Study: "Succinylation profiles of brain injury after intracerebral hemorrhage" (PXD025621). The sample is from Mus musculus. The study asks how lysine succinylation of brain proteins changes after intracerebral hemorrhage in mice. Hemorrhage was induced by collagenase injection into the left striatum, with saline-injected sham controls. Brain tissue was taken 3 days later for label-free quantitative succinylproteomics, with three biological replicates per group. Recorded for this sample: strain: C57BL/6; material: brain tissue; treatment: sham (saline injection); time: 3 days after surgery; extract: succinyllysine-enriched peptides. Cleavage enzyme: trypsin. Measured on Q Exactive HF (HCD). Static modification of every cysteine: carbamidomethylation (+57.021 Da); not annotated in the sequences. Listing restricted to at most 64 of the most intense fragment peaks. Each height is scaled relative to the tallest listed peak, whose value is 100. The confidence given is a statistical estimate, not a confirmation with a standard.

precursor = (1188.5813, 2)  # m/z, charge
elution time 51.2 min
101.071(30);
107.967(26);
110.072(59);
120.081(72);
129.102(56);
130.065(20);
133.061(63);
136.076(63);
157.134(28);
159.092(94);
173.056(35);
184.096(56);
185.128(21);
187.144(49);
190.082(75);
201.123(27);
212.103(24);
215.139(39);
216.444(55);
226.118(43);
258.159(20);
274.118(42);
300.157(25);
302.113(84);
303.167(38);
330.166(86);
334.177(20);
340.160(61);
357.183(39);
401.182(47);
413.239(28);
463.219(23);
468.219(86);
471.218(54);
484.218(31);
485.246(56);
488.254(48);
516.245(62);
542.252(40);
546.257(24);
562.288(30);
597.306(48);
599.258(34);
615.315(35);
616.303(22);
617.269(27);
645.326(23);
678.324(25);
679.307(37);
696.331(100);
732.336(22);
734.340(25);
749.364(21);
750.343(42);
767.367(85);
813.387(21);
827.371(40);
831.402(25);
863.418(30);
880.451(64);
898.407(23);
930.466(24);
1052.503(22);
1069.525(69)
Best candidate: TIDWVSFVEVMPQNQK[Succinyl]AIGN, 0.40
Neutral mass: 2375.148 Da
Interpreted peaks: imm. Q = 101.071, imm. F = 120.081, y1 = 133.061, imm. W = 159.092, y2-NH3 = 173.056, a2 = 187.144, y2 = 190.082, b2 = 215.139, y3 = 303.167, b3 = 330.166, internal VSF = 334.177, internal PQN = 340.160, internal DWV = 401.182, internal K[Succinyl]AI = 413.239, internal SFVE = 463.219, internal PQNQ = 468.219, internal NQK[Succinyl] = 471.218, a4 = 488.254, b4 = 516.245, b5-H2O = 597.306, b5 = 615.315, internal PQNQK[Succinyl] = 696.331, internal PQNQK[Succinyl]A = 767.367, b7-H2O = 831.402, b8-H2O = 930.466, y9-NH3 = 1052.503, y9 = 1069.525